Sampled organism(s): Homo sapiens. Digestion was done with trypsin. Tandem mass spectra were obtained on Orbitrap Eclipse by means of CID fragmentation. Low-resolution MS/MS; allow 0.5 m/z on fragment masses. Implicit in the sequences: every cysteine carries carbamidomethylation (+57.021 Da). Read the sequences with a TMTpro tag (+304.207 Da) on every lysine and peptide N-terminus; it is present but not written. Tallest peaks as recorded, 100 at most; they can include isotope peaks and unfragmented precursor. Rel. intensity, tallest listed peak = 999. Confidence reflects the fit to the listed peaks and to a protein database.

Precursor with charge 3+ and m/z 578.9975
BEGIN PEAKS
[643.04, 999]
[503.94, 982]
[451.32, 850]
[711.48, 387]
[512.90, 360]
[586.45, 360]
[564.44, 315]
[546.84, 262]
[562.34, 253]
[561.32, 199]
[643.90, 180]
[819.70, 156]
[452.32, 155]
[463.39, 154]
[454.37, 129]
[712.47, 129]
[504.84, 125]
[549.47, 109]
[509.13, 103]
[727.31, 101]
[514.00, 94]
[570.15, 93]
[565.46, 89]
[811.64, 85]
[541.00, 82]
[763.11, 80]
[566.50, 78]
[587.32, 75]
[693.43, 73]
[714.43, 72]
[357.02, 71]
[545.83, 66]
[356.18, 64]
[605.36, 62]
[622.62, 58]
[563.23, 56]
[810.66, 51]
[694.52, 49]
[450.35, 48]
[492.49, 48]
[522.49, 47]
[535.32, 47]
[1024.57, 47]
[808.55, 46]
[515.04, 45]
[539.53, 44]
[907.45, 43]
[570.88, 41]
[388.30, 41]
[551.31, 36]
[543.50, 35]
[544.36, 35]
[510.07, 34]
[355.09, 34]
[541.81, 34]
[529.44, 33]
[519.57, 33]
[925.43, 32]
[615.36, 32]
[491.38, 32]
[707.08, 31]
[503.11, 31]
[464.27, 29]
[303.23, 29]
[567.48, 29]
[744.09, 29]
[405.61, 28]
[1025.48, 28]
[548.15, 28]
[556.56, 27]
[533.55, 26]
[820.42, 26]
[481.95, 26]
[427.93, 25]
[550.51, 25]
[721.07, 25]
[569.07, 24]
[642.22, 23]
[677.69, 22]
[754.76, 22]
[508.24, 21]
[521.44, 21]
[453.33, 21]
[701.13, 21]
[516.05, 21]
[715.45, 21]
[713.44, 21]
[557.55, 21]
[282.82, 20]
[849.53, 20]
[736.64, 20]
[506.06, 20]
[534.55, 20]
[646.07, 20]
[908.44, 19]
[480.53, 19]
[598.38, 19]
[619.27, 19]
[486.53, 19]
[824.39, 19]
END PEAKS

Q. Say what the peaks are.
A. 451.32 (y1), 452.32 (y1 isotope), 454.37 (b6-H2O++), 463.39 (b6++), 503.94 (b7-H2O++), 512.90 (b7++), 564.44 (y2), 565.46 (y2 isotope), 586.45 (b8++), 643.04 (b9++), 711.48 (y3), 712.47 (y3 isotope), 810.66 (y4), 824.39 (b5), 925.43 (b6), 1024.57 (b7), 1025.48 (b7 isotope)

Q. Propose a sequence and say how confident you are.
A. AAMDMTVFLK - 98%

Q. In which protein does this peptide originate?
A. Unconventional myosin-Vb (MYO5B, Q9ULV0), residues 1139 to 1148.